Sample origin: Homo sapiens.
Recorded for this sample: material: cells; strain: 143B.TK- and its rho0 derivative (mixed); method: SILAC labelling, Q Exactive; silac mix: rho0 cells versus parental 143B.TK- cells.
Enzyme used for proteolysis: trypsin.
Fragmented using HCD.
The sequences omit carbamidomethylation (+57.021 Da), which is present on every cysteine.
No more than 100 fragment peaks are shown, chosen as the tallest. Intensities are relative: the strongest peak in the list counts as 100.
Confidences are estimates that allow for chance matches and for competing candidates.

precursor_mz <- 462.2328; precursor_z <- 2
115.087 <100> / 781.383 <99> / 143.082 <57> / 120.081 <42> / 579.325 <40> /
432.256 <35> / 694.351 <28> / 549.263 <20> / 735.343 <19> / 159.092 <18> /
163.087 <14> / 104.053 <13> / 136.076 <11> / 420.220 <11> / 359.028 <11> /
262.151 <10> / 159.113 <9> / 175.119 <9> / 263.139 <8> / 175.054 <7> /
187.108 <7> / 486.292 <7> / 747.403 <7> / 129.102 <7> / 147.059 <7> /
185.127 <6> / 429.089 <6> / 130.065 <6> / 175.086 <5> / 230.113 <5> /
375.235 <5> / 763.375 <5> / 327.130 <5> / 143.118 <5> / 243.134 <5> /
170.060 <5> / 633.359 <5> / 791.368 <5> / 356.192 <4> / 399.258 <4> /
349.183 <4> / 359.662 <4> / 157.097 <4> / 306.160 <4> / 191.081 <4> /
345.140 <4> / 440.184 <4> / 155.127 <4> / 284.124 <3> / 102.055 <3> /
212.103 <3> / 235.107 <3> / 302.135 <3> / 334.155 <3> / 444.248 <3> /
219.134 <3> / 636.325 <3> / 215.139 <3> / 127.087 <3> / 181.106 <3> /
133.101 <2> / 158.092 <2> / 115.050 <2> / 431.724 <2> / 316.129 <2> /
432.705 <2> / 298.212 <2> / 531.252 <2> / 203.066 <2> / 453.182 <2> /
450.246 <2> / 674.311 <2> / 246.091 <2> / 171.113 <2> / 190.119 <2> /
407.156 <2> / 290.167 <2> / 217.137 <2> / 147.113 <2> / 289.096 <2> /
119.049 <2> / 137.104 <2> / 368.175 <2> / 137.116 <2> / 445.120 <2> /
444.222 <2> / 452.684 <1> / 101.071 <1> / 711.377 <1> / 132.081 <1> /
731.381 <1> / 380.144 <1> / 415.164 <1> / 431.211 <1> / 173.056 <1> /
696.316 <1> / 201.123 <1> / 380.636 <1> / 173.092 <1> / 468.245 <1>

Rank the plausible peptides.
(+43.01)-VSDFGLSR
Match confidence: 0.99

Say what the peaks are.
175.119 [y1], 262.151 [y2], 375.235 [y3], 432.256 [y4], 579.325 [y5], 290.167 [y5²⁺], 694.351 [y6], 781.383 [y7], 143.082 [b1], 230.113 [b2], 345.140 [b3], 158.092 [y1-NH3], 763.375 [y7-H2O], 212.103 [b2-H2O], 327.130 [b3-H2O], 115.087 [a1], 143.118 [int GL-CO], 171.113 [int GL], 201.123 [int LS], 203.066 [int SD], 407.156 [int SDFG], 120.081 [immonium F]

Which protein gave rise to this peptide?
Ephrin type-A receptor 6 (EPHA6, Q9UF33), residues 814 to 821; number of other genes with the same peptide: 10.

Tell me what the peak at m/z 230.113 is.
The annotation at m/z 230.113 is b2, which stands for the first 2 residues (VS), charge 1+.

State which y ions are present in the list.
y1, y2, y3, y4, y5, y6 and y7.